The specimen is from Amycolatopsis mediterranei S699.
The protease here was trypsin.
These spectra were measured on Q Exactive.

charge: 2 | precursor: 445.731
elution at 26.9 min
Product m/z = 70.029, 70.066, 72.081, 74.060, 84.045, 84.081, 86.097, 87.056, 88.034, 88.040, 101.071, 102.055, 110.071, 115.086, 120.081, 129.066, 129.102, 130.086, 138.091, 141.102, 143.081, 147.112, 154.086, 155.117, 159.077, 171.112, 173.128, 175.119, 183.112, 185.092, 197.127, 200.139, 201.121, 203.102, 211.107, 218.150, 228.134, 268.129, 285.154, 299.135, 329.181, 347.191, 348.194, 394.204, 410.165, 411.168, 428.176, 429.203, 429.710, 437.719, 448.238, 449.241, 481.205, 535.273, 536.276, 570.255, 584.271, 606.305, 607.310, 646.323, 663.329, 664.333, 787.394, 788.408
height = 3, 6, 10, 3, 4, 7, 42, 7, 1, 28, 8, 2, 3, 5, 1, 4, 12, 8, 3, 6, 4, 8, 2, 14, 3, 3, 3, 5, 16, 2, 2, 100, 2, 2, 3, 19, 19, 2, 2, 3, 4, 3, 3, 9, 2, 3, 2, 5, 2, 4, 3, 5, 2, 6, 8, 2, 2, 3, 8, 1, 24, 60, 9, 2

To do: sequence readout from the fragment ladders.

The neutral mass is 889.447 Da for the 2+ precursor at m/z 445.731.

y series, reading in from the C-terminus, initial value water plus a proton (19.018):
y1 147.112: +128.094 = K
y2 218.150: +71.038 = A
y3 347.191: +129.041 = E
y4 448.238: +101.047 = T
y5 535.273: +87.035 = S
y6 606.305: +71.032 = A
y7 663.329: +57.024 = G
MH+ - last y ion: 227.13 = a mass that would fit A + R, or L/I + N, or Q + V

b ions read from the N-terminal end; the starting point is a proton (1.007):
b2 228.134: +227.127 = a mass that would fit A + R, or L/I + N, or Q + V
b3 285.154: +57.020 = G

Result: (227.127 Da)GASTEAK, incomplete where a mass is shown.

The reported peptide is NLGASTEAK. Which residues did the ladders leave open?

NL accounts for the 227.127 gap (calc. 227.127).
Whole peptide: calculated 889.451 Da, measured 889.447.

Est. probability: 99%
Marked peaks: 74.06 [immonium T], 84.05 [immonium E-H2O], 84.08 [immonium K-NH3], 86.10 [immonium L/I], 87.06 [a1], 101.07 [int(GA-CO)], 102.06 [immonium E], 129.07 [int(GA)], 129.10 [y1-H2O], 130.09 [y1-NH3], 147.11 [y1], 159.08 [int(AS)], 171.11 [int(LG)], 200.14 [a2], 201.12 [y2-NH3], 211.11 [b2-NH3], 218.15 [y2], 228.13 [b2], 268.13 [b3-NH3], 285.15 [b3], 329.18 [y3-H2O], 347.19 [y3], 448.24 [y4], 535.27 [y5], 606.31 [y6], 663.33 [y7]